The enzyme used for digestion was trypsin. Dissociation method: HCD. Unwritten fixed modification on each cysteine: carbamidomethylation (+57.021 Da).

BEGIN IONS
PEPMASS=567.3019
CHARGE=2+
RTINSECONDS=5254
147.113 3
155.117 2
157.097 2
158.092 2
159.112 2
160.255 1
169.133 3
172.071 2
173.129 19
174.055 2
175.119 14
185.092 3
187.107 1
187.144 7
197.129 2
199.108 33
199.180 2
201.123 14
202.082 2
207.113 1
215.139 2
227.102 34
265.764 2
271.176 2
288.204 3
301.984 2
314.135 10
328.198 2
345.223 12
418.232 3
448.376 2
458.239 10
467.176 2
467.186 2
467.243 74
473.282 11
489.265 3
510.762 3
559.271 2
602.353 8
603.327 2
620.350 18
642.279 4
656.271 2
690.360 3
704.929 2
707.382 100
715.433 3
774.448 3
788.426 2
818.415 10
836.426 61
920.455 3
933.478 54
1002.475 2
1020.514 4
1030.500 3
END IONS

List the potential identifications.
LSPESFQGLR - confident, 99%

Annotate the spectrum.
  707.382 y6
  467.243 y8^2
  836.426 y7
  933.478 y8
  227.102 int. PE
  199.108 int. PE-CO
  173.129 a2
  620.350 y5
  201.123 b2
  175.119 y1
  345.223 y3
  473.282 y4
  818.415 y7-H2O
  458.239 y8-H2O^2
  314.135 int. SPE
  1020.514 y9
  510.762 y9^2
  185.092 int. SP
  288.204 y2
  690.360 y6-NH3
  157.097 int. SP-CO
  603.327 y5-NH3
  158.092 y1-NH3
  328.198 y3-NH3
  271.176 y2-NH3